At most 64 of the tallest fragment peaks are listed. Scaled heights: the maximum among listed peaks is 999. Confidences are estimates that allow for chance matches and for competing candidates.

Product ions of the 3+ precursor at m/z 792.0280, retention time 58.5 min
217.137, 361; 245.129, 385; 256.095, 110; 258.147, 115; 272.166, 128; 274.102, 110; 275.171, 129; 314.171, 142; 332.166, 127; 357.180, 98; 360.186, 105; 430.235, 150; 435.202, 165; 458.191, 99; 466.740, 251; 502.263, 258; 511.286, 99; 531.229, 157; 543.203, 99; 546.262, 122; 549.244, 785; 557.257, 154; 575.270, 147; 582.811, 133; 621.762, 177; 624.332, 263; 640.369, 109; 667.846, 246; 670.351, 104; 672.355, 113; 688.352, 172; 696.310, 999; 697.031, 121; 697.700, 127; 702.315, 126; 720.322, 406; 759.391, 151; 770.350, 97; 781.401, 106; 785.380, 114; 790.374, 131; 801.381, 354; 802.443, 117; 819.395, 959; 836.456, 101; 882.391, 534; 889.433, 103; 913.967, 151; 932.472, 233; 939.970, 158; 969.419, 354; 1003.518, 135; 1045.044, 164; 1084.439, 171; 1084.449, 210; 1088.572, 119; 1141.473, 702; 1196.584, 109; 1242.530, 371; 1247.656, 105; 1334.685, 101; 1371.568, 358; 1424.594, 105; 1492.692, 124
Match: MLSSETAVIAETGDSWFNC[Carbamidomethyl]QK [secure]
Modified residues: carbamidomethylation on C19; Calculated monoisotopic mass: 2373.0617 Da; Cleavages seen: 15 of 20; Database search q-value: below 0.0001; Neutral mass: 2373.062 Da; Order not shown by the fragments: M1-L2, S4-A7, Q20-K21
Fragment annotation:
217.137, 361 = a2+; 245.129, 385 = b2+; 256.095, 110 = int TGD-H2O; 258.147, 115 = y2-NH3+; 272.166, 128 = n/a; 274.102, 110 = int TGD; 275.171, 129 = y2+; 314.171, 142 = int IAE; 332.166, 127 = b3+; 357.180, 98 = n/a; 360.186, 105 = n/a; 430.235, 150 = n/a; 435.202, 165 = y3+; 458.191, 99 = n/a; 466.740, 251 = n/a; 502.263, 258 = n/a; 511.286, 99 = n/a; 531.229, 157 = n/a; 543.203, 99 = n/a; 546.262, 122 = n/a; 549.244, 785 = y4+; 557.257, 154 = n/a; 575.270, 147 = n/a; 582.811, 133 = n/a; 621.762, 177 = y10++; 624.332, 263 = n/a; 640.369, 109 = n/a; 667.846, 246 = n/a; 670.351, 104 = n/a; 672.355, 113 = n/a; 688.352, 172 = n/a; 696.310, 999 = y5+; 697.031, 121 = n/a; 697.700, 127 = n/a; 702.315, 126 = b7-H2O+; 720.322, 406 = b7+; 759.391, 151 = n/a; 770.350, 97 = n/a; 781.401, 106 = n/a; 785.380, 114 = n/a; 790.374, 131 = n/a; 801.381, 354 = b8-H2O+; 802.443, 117 = n/a; 819.395, 959 = b8+; 836.456, 101 = n/a; 882.391, 534 = y6+; 889.433, 103 = n/a; 913.967, 151 = n/a; 932.472, 233 = b9+; 939.970, 158 = n/a; 969.419, 354 = y7+; 1003.518, 135 = b10+; 1045.044, 164 = n/a; 1084.439, 171 = n/a; 1084.449, 210 = y8+; 1088.572, 119 = n/a; 1141.473, 702 = y9+; 1196.584, 109 = n/a; 1242.530, 371 = y10+; 1247.656, 105 = n/a; 1334.685, 101 = n/a; 1371.568, 358 = y11+; 1424.594, 105 = y12-H2O+; 1492.692, 124 = b15+

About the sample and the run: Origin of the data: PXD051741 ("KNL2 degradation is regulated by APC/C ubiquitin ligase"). Biological source: Arabidopsis thaliana. Experimental condition: extract: IgG bead affinity purification, in-gel tryptic digest. The protease here was trypsin. Tandem mass spectra were obtained on maXis.